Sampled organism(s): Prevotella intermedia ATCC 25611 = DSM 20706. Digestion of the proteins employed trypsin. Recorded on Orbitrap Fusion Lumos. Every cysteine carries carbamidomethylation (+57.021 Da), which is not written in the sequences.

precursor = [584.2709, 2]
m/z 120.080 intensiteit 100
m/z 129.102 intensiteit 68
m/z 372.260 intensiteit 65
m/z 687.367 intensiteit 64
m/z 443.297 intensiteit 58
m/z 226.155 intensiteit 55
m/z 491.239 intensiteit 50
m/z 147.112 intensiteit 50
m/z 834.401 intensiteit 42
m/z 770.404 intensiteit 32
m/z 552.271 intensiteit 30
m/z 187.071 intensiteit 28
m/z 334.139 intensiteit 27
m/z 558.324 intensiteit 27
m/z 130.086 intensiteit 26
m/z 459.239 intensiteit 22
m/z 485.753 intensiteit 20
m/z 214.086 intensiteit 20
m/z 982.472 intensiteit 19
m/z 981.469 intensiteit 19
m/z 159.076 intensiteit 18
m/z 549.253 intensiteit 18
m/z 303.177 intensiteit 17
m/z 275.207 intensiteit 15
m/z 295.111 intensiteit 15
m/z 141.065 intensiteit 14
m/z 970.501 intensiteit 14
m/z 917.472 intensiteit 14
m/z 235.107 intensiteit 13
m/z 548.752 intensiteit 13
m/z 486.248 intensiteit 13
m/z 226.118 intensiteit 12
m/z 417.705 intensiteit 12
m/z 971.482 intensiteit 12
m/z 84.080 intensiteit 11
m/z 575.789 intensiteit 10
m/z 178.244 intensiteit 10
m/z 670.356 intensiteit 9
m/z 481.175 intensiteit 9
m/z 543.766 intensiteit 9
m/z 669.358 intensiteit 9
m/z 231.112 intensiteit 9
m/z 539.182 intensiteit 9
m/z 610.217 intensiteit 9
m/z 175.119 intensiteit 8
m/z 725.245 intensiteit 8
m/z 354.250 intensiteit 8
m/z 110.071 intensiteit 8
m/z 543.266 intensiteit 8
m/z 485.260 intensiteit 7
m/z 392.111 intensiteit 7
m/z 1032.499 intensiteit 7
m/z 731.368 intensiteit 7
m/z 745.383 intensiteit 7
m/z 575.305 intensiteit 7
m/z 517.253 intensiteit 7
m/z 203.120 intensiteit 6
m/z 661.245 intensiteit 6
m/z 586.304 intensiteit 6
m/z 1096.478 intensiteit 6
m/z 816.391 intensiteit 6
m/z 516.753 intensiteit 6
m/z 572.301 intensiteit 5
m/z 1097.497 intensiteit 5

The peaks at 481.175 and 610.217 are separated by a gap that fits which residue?
Gap: 129.042 | Match: glutamate (E) | Residue mass: 129.043

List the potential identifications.
ADFM(+15.99)EDAPKK - 99%

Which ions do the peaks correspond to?
  147.112 y1
  275.207 y2
  372.260 y3
  443.297 y4
  558.324 y5
  687.367 y6
  834.401 y7
  417.705 y7(2+)
  981.469 y8
  491.239 y8(2+)
  548.752 y9(2+)
  187.071 b2
  334.139 b3
  481.175 b4
  610.217 b5
  725.245 b6
  129.102 y1-H2O
  130.086 y1-NH3
  354.250 y3-H2O
  669.358 y6-H2O
  770.404 y7-CH4SO
  816.391 y7-H2O
  917.472 y8-CH4SO
  459.239 y8-CH4SO(2+)
  1032.499 y9-CH4SO
  516.753 y9-CH4SO(2+)
  661.245 b6-CH4SO
  159.076 a2
  552.271 prec-CH4SO(2+)
  226.155 internal-PK
  295.111 internal-FM(+15.99)
  392.111 internal-M(+15.99)ED
  539.182 internal-DFM(+15.99)E
  84.080 immonium K-NH3
  120.080 immonium F
  517.253 y9-CH4SO(2+) M+1
  982.472 y8 M+1

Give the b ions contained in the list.
b2, b3, b4, b5 and b6.

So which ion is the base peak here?
Ion: immonium F. m/z: 120.080. Corresponds to the immonium ion of phenylalanine.